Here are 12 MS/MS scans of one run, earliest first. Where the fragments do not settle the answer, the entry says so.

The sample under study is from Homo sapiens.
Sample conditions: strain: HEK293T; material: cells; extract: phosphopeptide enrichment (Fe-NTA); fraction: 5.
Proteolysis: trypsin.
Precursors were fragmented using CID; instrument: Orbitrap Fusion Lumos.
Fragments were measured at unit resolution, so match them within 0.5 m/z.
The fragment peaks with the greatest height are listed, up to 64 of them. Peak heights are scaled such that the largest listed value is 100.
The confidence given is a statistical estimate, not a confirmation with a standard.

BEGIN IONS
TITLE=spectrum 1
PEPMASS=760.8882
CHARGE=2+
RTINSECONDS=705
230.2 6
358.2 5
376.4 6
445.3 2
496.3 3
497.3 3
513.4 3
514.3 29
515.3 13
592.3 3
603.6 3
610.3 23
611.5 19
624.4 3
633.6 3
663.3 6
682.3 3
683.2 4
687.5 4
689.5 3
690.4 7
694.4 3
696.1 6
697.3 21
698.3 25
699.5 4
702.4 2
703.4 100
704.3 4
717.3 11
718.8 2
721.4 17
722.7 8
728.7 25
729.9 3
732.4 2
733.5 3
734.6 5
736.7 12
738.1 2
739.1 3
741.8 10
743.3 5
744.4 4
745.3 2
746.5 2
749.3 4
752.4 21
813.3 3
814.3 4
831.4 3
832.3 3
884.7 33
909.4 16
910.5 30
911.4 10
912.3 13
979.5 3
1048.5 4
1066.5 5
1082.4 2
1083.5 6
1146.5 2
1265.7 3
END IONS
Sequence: [TMT6plex]-QSS[Phospho]PAMPHK[TMT6plex]
Confidence: near certain, 98%
Elemental formula: C57[13C]8H108N15[15N]2O20PS | Precursor error: -0.4 ppm | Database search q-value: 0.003 | Protein: TRAF2 and NCK-interacting protein kinase (TNIK, Q9UKE5) | Protein positions: 546-554 | Observed mass: 1519.762 Da | Residues whose order the peaks leave open: Q1-S2, P4-M6
What each peak is:
ion	m/z
y1	376.4
y2	513.4
y3	610.3
y6	909.4
b2	445.3
y2-NH3	496.3
y3-H2O	592.3
y8-NH3	1146.5
b3-H3PO4	514.3
b5-H3PO4	682.3
b6-H3PO4	813.3
b7-H3PO4	910.5
b3-H3PO4 13C	515.3

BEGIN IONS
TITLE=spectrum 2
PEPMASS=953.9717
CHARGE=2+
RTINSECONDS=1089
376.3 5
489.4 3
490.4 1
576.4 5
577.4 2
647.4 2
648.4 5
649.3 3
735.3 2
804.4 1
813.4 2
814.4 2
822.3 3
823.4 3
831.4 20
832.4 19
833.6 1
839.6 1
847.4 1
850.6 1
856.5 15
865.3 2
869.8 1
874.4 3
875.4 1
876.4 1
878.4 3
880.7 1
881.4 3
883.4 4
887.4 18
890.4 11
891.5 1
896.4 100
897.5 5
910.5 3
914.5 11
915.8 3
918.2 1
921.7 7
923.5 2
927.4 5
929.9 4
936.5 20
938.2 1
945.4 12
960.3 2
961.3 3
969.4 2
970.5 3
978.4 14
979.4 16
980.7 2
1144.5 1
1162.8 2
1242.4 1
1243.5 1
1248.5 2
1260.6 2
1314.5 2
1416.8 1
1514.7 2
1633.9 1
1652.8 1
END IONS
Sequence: [TMT6plex]-TTSESSSS[Phospho]PSASLK[TMT6plex]
Confidence: likely, 70%
Also possible: [TMT6plex]-TTSESSS[Phospho]SPSASLK[TMT6plex] [long shot, 20%]
Protein: Integrator complex subunit 12 (INTS12, Q96CB8) | Protein positions: 420-433 | Observed mass: 1905.929 Da
What each peak is for the first candidate:
ion	m/z
y1	376.3
y2	489.4
y3	576.4
y4	647.4
y6	831.4
b4	648.4
b5	735.3
b6	822.3
b8-H3PO4	978.4
a7	881.4
y3 13C	577.4
b4 13C	649.3

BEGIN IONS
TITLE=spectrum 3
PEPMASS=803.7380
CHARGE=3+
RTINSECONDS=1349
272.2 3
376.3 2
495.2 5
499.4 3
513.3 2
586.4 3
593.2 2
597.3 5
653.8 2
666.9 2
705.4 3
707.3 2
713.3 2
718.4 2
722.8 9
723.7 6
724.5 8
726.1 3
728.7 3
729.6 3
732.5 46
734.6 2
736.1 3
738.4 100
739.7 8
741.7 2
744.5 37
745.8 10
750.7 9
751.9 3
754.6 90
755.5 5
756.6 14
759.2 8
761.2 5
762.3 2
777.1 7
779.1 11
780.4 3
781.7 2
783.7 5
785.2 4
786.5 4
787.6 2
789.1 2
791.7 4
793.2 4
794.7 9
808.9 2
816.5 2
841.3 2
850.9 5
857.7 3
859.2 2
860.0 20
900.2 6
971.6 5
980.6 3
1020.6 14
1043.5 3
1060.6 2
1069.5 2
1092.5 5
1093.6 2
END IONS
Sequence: [TMT6plex]-AGLGS[Phospho]PERPPK[TMT6plex]TSPGS[Phospho]PR
Confidence: toss-up, 55%
Also possible: [TMT6plex]-AGLGSPERPPK[TMT6plex]TS[Phospho]PGS[Phospho]PR [long shot, 20%]; [TMT6plex]-AGLGSPERPPK[TMT6plex]T[Phospho]SPGS[Phospho]PR [long shot, 5%]; [TMT6plex]-AGLGS[Phospho]PERPPK[TMT6plex]TS[Phospho]PGSPR [long shot, 5%]
Protein: Coiled-coil domain-containing protein 86 (CCDC86, Q9H6F5) | Protein positions: 54-71 | Observed mass: 2408.192 Da
What each peak is for the first candidate:
ion	m/z
y2	272.2
y5	593.2
y10++	666.9
y11++	744.5
b17+++	745.8
y5-H3PO4	495.2
b12-H3PO4++	816.5
b13-H3PO4++	860.0
b16-H3PO4++	1020.6

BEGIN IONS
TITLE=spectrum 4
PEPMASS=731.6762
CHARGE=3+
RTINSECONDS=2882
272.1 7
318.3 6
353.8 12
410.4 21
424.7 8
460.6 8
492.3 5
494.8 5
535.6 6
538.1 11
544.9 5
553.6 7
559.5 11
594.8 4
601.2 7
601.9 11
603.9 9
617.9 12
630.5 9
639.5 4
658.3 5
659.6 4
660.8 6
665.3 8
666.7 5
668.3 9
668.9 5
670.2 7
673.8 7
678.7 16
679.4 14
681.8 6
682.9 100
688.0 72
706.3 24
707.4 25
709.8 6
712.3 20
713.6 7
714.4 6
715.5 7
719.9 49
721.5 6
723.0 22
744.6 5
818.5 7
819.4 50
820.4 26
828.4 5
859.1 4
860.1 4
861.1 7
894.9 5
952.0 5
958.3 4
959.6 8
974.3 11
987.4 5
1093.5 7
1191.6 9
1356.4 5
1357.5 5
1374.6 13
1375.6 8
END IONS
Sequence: [TMT6plex]-GPPGPALPATMNNSS[Phospho]SETR
Confidence: long shot, 35%
Also possible: [TMT6plex]-GPPGPALPAT[Phospho]MNNSSSETR [long shot, 30%]; [TMT6plex]-GPPGPALPATMNNS[Phospho]SSETR [long shot, 20%]; [TMT6plex]-GPPGPALPATMNNSSS[Phospho]ETR [long shot, 5%]
Protein: Condensin complex subunit 2 (NCAPH, Q15003) | Protein positions: 2-20 | Observed mass: 2192.007 Da
What each peak is for the first candidate:
ion	m/z
y7	860.1
y8	974.3
y10++	603.9
y12	1374.6
y12++	688.0
y15++	828.4
b4	538.1
b6	706.3
b6++	353.8
b7	819.4
b7++	410.4
b9	987.4
b16++	894.9
y12-H2O	1356.4
y12-H2O++	678.7
b12-H2O++	658.3
a11	1191.6
b7 13C	820.4
y12 13C	1375.6

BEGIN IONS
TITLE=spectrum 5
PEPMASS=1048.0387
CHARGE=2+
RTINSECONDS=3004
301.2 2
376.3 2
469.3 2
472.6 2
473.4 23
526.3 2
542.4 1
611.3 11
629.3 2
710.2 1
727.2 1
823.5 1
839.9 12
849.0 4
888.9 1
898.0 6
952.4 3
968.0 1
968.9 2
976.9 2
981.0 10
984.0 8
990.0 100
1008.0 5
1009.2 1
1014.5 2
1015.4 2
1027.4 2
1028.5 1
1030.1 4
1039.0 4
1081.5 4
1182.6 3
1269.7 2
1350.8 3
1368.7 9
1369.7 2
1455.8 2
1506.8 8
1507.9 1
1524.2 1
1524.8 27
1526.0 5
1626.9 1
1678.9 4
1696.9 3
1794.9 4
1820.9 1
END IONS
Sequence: [TMT6plex]-APAGPSLEETSVSS[Phospho]PK[TMT6plex]
Confidence: near certain, 98%
Elemental formula: C82[13C]8H150N19[15N]2O33P | Precursor error: -1.1 ppm | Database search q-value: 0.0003 | Protein: HEAT repeat-containing protein 6 (HEATR6, Q6AI08) | Protein positions: 630-645 | Observed mass: 2094.063 Da | Residues whose order the peaks leave open: P2-A3, P5-L7
What each peak is:
ion	m/z
y1	376.3
y2	473.4
y7	1014.5
y15	1794.9
y15++	898.0
b1	301.2
b3	469.3
b4	526.3
b7	823.5
b8	952.4
b9	1081.5
b10	1182.6
b11	1269.7
b12	1368.7
b13	1455.8
y3-H3PO4	542.4
y4-H3PO4	629.3
y15-H3PO4	1696.9
y15-H3PO4++	849.0
b12-H2O	1350.8
b14-H3PO4	1524.8
precursor-H2O++	1039.0
y7 13C	1015.4
b12 13C	1369.7
b14-H3PO4 13C	1526.0

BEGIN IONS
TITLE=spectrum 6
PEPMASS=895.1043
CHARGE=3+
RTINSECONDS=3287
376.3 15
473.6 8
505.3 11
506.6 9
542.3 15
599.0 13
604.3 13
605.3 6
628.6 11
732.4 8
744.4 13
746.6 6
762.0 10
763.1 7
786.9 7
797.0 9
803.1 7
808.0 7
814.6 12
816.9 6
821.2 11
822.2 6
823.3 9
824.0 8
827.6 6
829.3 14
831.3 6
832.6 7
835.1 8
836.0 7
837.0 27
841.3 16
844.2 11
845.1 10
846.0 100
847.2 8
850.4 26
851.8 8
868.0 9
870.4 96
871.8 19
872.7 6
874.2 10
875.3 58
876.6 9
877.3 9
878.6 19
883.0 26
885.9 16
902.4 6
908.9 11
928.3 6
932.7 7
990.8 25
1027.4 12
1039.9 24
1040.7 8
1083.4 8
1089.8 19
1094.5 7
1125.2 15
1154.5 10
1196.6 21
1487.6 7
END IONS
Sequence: [TMT6plex]-AASSPSNPAALPVASDSS[Phospho]PM[Oxidation]GSK[TMT6plex]
Confidence: long shot, 30%
Also possible: [TMT6plex]-AASSPSNPAALPVASDS[Phospho]SPM[Oxidation]GSK[TMT6plex] [long shot, 25%]; [TMT6plex]-AASSPSNPAALPVAS[Phospho]DSSPM[Oxidation]GSK[TMT6plex] [long shot, 25%]
Protein: Retinoic acid-induced protein 1 (RAI1, Q7Z5J4) | Protein positions: 1105-1127 | Observed mass: 2682.291 Da
What each peak is for the first candidate:
ion	m/z
y1	376.3
y12	1487.6
y12++	744.4
b10	1083.4
b11	1196.6
b11++	599.0
b14++	732.4
b17++	877.3
b22++	1154.5
y17-H3PO4++	928.3
b17-H2O++	868.0
y15++ or y16-H3PO4++	871.8

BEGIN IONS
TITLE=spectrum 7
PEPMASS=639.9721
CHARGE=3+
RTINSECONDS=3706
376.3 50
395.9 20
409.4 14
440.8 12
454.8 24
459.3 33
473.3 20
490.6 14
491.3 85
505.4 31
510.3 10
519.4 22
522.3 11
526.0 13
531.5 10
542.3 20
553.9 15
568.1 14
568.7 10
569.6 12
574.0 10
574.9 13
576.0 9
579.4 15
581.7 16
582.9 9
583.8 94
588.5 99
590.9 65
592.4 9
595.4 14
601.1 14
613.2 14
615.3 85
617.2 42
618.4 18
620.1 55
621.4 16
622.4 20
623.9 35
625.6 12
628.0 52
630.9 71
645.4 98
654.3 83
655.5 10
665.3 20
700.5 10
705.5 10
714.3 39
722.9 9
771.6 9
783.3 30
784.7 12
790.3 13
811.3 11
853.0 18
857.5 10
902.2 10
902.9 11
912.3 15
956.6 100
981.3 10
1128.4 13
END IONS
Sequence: [TMT6plex]-TQWPS[Phospho]PEEYDK[TMT6plex]
Confidence: near certain, 99%
Elemental formula: C78[13C]8H127N16[15N]2O29P | Precursor error: -1.0 ppm | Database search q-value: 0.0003 | Protein: Zinc fingers and homeoboxes protein 1 (ZHX1, Q9UKY1) | Protein positions: 682-692 | Observed mass: 1916.894 Da | Residues whose order the peaks leave open: T1-Q2, P4-S5, P6-E7
What each peak is:
ion	m/z
y1	376.3
y2	491.3
y3	654.3
y4	783.3
y6++	505.4
b2	459.3
b3	645.4
b7++	568.7
b9++	714.3
y2-H2O	473.3
b6-H3PO4++	454.8
b7-H3PO4++	519.4
b8-H3PO4++	583.8
b8-H2O++	623.9
b9-H3PO4++	665.3
b10-H3PO4++	722.9
y8-H3PO4++ or y7++	588.5
y3 13C	655.5

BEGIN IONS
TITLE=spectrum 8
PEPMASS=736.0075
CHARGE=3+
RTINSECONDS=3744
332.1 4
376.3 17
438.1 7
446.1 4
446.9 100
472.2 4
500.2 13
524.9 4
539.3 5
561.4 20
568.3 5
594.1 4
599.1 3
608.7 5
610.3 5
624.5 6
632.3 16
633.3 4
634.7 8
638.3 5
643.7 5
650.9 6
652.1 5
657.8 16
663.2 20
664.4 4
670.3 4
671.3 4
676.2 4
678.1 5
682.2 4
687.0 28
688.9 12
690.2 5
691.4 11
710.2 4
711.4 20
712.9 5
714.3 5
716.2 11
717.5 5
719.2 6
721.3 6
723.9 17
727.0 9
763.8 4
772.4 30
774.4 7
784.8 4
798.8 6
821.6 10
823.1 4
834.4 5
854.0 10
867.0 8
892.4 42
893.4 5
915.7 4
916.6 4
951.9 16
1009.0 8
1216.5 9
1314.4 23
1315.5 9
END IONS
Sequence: [Acetyl]-M[Oxidation]NPVYS[Phospho]PGSSGVPYANAK[TMT6plex]
Confidence: near certain, 98%
Elemental formula: C91[13C]4H146N22[15N]O33PS | Precursor error: -0.4 ppm | Protein: Myelin-associated neurite-outgrowth inhibitor (FAM168B, A1KXE4) | Protein positions: 1-18 | Observed mass: 2205.001 Da | Residues whose order the peaks leave open: P3-V4, P7-S9, G11-V12, P13-Y14, N16-A17
What each peak is:
ion	m/z
y1	376.3
y3	561.4
y4	632.3
y6	892.4
y6++	446.9
y8++	524.9
y9++	568.3
y12++	688.9
y13++	772.4
y14++	854.0
y16++	951.9
y17++	1009.0
b4	500.2
b5	663.2
b12	1314.4
b12-H3PO4	1216.5
b15-H3PO4++	774.4
b17-H3PO4++	867.0
b12++ or b13-H3PO4++	657.8
y4 13C	633.3
b5 13C	664.4
y6 13C	893.4
b12 13C	1315.5

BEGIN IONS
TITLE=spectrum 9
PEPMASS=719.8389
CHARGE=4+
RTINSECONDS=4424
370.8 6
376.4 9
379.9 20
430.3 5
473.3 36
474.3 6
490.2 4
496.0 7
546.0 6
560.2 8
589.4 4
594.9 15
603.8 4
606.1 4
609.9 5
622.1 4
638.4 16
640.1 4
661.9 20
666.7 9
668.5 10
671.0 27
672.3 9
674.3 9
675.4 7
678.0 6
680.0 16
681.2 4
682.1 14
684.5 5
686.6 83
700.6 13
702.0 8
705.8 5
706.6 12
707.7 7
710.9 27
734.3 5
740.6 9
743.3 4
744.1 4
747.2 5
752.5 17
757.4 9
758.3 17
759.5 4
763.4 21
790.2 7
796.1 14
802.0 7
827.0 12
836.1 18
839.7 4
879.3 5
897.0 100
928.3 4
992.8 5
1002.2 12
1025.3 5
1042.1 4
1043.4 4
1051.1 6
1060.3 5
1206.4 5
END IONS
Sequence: [TMT6plex]-YSPTS[Phospho]PTYS[Phospho]PTSPVYTPTSPK[TMT6plex]
Confidence: toss-up, 50%
Also possible: [TMT6plex]-YS[Phospho]PTSPTYS[Phospho]PTSPVYTPTSPK[TMT6plex] [long shot, 20%]; [TMT6plex]-YSPTS[Phospho]PTYSPTS[Phospho]PVYTPTSPK[TMT6plex] [long shot, 10%]
Observed mass: 2875.326 Da
What each peak is for the first candidate:
ion	m/z
y1	376.4
y2	473.3
y3	560.2
y5	758.3
y5++	379.9
y6++	430.3
y12++	752.5
y13++	836.1
b7	1043.4
y5-H2O	740.6
y13-H2O++	827.0
b10-H3PO4++	686.6
b14-H3PO4++	879.3
y2 13C	474.3
y5 13C	759.5

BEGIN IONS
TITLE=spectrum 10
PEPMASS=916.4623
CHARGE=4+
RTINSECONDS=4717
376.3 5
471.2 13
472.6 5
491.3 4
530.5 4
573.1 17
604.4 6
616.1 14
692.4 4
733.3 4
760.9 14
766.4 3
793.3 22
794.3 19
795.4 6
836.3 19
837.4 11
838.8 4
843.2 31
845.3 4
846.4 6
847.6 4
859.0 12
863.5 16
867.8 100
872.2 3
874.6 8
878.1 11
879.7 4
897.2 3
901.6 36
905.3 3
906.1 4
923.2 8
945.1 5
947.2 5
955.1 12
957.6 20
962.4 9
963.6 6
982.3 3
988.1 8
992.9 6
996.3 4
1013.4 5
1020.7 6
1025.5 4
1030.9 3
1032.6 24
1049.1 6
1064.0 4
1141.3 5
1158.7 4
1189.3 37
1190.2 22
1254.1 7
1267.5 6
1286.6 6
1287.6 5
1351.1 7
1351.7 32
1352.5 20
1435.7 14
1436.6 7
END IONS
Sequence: [TMT6plex]-AST[Phospho]PQPAPAGVPALASQHPPEEEVHYHLPVAR
Confidence: toss-up, 60%
Also possible: [TMT6plex]-AS[Phospho]TPQPAPAGVPALASQHPPEEEVHYHLPVAR [long shot, 30%]
Protein: Msx2-interacting protein (SPEN, Q96T58) | Protein positions: 3137-3168 | Observed mass: 3661.820 Da
What each peak is for the first candidate:
ion	m/z
y6	692.4
y20+++	760.9
y21++	1189.3
y25++	1351.7
y27++	1435.7
b7	962.4
b3-H3PO4	471.2
b18-H3PO4++	947.2
y21+++ or b6-H3PO4	793.3
b16++ or a6	863.5
b9-H3PO4 or y29+++	1032.6

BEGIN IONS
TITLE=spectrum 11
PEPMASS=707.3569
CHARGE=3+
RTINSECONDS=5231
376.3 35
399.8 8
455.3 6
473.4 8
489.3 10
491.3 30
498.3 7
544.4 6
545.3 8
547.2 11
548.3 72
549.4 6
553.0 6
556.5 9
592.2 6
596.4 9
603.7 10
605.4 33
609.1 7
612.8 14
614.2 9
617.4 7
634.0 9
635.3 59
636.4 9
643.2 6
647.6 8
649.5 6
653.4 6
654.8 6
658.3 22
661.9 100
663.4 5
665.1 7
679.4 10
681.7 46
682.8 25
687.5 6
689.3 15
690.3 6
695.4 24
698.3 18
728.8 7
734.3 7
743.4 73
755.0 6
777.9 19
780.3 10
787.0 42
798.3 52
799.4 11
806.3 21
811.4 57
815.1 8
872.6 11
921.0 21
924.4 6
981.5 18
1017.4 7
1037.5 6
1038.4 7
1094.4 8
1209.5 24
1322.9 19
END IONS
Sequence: [TMT6plex]-TLTS[Phospho]PGDLDIYSGDK[TMT6plex]
Confidence: very likely, 95%
Elemental formula: C84[13C]8H149N18[15N]2O34P | Precursor error: -0.1 ppm | Protein: Coiled-coil domain-containing protein 138 (CCDC138, Q96M89) | Protein positions: 46-60 | Observed mass: 2119.049 Da | Residues whose order the peaks leave open: T1-T3, S4-D7, G13-D14
What each peak is:
ion	m/z
y1	376.3
y3	548.3
y4	635.3
y5	798.3
y5++	399.8
b3	545.3
b7	981.5
b8	1094.4
b9	1209.5
b9++	605.4
b10++	661.9
b11++	743.4
b12++	787.0
y2-H2O	473.4
y4-H2O	617.4
y5-H2O	780.3
b4-H3PO4	614.2
b9-H3PO4++	556.5
b9-H2O++	596.4
b10-H3PO4++	612.8
b11-H2O++	734.3
b12-H2O++	777.9
b13-H2O++	806.3
y2 or b7++	491.3
y3 13C	549.4
y4 13C	636.4
y5 13C	799.4

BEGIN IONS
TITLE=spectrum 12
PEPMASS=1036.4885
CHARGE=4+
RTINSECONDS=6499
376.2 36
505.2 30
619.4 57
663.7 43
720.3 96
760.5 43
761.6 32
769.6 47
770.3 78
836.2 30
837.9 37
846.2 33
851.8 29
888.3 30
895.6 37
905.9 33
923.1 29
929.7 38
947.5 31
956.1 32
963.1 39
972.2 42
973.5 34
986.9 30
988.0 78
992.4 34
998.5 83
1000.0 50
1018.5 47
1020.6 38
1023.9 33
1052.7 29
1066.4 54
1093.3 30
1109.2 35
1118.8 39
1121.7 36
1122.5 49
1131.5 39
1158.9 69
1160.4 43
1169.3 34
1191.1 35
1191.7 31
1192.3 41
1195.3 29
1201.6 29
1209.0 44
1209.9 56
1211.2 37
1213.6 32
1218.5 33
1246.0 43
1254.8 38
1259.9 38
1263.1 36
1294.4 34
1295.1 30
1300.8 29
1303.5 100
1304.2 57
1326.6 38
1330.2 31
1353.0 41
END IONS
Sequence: [TMT6plex]-EGSAFEDDDMLVS[Phospho]TTTSNLLLESEQSTSNLNEK[TMT6plex]
Confidence: long shot, 15%
Also possible: [TMT6plex]-EGSAFEDDDMLVSTTTS[Phospho]NLLLESEQSTSNLNEK[TMT6plex] [long shot, 15%]; [TMT6plex]-EGSAFEDDDMLVSTTTSNLLLESEQSTS[Phospho]NLNEK[TMT6plex] [long shot, 10%]; [TMT6plex]-EGSAFEDDDMLVSTTTSNLLLESEQS[Phospho]TSNLNEK[TMT6plex] [long shot, 10%]
Observed mass: 4141.925 Da
What each peak is for the first candidate:
ion	m/z
y1	376.2
y2	505.2
y3	619.4
y8	1121.7
y18++	1118.8
y19++	1169.3
y21++	1303.5
y22++	1353.0
b9	1195.3
b10	1326.6
b20++	1218.5
b16-H3PO4++	956.1